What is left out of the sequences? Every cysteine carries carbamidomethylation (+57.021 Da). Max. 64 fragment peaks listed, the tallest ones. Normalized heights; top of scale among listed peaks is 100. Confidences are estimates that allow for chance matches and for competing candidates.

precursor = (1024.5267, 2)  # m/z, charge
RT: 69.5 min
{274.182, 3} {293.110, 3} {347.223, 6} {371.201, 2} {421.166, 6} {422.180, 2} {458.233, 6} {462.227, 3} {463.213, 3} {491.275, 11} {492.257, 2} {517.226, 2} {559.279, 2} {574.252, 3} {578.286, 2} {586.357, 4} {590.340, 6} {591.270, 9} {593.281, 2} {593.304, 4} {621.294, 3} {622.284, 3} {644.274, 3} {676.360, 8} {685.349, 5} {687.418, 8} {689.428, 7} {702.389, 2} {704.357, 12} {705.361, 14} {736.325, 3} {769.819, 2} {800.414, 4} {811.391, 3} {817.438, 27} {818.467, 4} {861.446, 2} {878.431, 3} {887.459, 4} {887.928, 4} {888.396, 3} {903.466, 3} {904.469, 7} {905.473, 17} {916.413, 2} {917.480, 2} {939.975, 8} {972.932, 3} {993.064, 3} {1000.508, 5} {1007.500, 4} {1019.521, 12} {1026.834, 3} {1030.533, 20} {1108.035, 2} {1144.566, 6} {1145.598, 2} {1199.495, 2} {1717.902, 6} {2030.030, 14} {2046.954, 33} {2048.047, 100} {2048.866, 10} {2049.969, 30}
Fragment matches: 347.22 is y3 +TVK, 491.28 is y5 +SG, 590.34 is y6 +V, 689.43 is y7 +V, 818.47 is y8 +E, 1030.53 is y10 +PD, 1144.57 is y11 +N, 463.21 is b4, 591.27 is b5 +Q, 704.36 is b6 +L, 817.44 is b7 +L, 904.47 is b8 +S, 458.23 is y9-H2O²⁺, 574.25 is b5-NH3, 800.41 is b7-NH3, 887.46 is b8-NH3, 1000.51 is b9-H2O, 676.36 is a6, 421.17 is YEQ internal
Leading candidate: GIYEQLLSNPDEVVSGTVK (confidence 99%)
PTMs: none; Molecular formula: C90H146N22O32; Precursor mass error: -4.1 ppm; Backbone bonds with an ion: 11 of 18; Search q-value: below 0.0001; Observed mass: 2047.039 Da

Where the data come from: Protease: trypsin.